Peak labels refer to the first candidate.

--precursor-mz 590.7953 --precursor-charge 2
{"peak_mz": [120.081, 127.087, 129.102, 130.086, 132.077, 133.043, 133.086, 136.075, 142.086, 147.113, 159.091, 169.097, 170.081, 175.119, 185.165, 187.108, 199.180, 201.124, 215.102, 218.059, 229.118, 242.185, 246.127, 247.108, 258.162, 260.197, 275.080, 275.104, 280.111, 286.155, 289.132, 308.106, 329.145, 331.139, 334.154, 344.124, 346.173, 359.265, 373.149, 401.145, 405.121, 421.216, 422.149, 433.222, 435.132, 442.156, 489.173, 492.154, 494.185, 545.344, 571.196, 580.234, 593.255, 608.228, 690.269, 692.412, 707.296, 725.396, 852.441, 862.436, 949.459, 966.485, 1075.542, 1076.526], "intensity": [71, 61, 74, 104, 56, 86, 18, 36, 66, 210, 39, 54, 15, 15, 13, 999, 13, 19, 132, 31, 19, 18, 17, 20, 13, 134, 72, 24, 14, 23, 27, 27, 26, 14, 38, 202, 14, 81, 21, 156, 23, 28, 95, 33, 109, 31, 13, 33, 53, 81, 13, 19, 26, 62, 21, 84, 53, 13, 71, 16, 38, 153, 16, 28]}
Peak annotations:
| m/z | ion |
|---|---|
| 147.113 | y1 +K |
| 260.197 | y2 +I |
| 359.265 | y3 +V |
| 545.344 | y4 +W |
| 692.412 | y5 +F |
| 852.441 | y6 +C[+57.0215] |
| 966.485 | y7 +N |
| 215.102 | b2 +DV |
| 329.145 | b3 +N |
| 489.173 | b4 +C[+57.0215] |
| 129.102 | y1-H2O |
| 130.086 | y1-NH3 |
| 242.185 | y2-H2O |
| 949.459 | y7-NH3 |
| 187.108 | a2 |
| 258.162 | WV-CO internal |
| 275.080 | NC[+57.0215] internal |
| 280.111 | C[+57.0215]F-CO internal |
| 286.155 | WV internal |
| 308.106 | C[+57.0215]F internal |
| 334.154 | FW internal |
| 422.149 | NC[+57.0215]F internal |
| 433.222 | FWV internal |
| 494.185 | C[+57.0215]FW internal |
| 593.255 | C[+57.0215]FWV internal |
| 608.228 | NC[+57.0215]FW internal |
| 120.081 | F immonium |
| 133.043 | C(cam) immonium |
| 159.091 | W immonium |
Best match: DVNC[+57.0215]FWVIK (confidence 99%)
Modifications: carbamidomethylation on C4
Precursor error: +1.2 ppm
Cleavages seen: 7 of 8
Protein: Cubilin (CUBN, O60494)
Residues: 497-505
Neutral mass: 1179.576 Da
Order not shown by the fragments: D1-V2

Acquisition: The sample under study is from Homo sapiens. Recorded for this sample: material: urine; clinical group: healthy; extract: protein fraction (ultrafiltration retentate, digested); fraction: fraction 3-5; method: LC-MS/MS, Q Exactive. Frag. method: HCD.